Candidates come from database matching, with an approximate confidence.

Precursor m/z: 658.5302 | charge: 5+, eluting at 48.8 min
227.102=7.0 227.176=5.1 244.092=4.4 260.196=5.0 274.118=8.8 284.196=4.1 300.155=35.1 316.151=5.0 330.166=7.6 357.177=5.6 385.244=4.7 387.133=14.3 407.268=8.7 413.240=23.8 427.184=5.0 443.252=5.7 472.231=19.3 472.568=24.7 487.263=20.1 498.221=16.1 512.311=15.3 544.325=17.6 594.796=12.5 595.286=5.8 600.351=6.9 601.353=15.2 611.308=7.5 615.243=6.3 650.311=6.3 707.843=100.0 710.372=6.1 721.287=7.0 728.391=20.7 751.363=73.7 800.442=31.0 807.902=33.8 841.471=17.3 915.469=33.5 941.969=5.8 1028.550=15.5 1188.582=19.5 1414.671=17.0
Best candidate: ADIIVSELLGSFADNELSPEC(cam)LDGAQHFLK
How sure: 0.99
Mods: carbamidomethylation on C21
Molecular formula: C145H226N36O49S
Monoisotopic mass: 3287.6020 Da
Precursor error: +3.8 ppm
From protein: Protein arginine N-methyltransferase 5 (PRMT5, O14744)
Residues: 429-458
Protein's organism: Homo sapiens
Measured neutral mass: 3287.615 Da
Order not shown by the fragments: A1-I3, S6-E7, L9-E16, P19-E20, G24-Q26, L29-K30
Peak annotations:
227.102=7.0[int PE] 227.176=5.1[int II] 244.092=4.4[int NE] 260.196=5.0[y2] 274.118=8.8[?] 284.196=4.1[int LLG] 300.155=35.1[b3] 316.151=5.0[int VSE] 330.166=7.6[int SEL] 357.177=5.6[int NEL] 385.244=4.7[a4] 387.133=14.3[int PEC(cam)] 407.268=8.7[y3] 413.240=23.8[b4] 427.184=5.0[?] 443.252=5.7[int SELL] 472.231=19.3[y12 3+] 472.568=24.7[y12 3+ M+1] 487.263=20.1[?] 498.221=16.1[?] 512.311=15.3[b5] 544.325=17.6[y4] 594.796=12.5[y10 2+] 595.286=5.8[?] 600.351=6.9[?] 601.353=15.2[?] 611.308=7.5[?] 615.243=6.3[int PEC(cam)LD] 650.311=6.3[y11-H2O 2+] 707.843=100.0[y12 2+] 710.372=6.1[b7-H2O] 721.287=7.0[?] 728.391=20.7[b7] 751.363=73.7[y13 2+] 800.442=31.0[y7] 807.902=33.8[y14 2+] 841.471=17.3[b8] 915.469=33.5[y8] 941.969=5.8[?] 1028.550=15.5[y9] 1188.582=19.5[y10] 1414.671=17.0[y12]

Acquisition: The sample under study is from Homo sapiens. Sample details: strain: HepG2; material: cells; genotype: overexpression of Flag/SBP-tagged PHF2; extract: anti-Flag affinity pull-down; treatment: bait: Flag/SBP-PHF2. Protease for the digest: trypsin. Spectra were acquired by HCD fragmentation; the instrument was Q Exactive.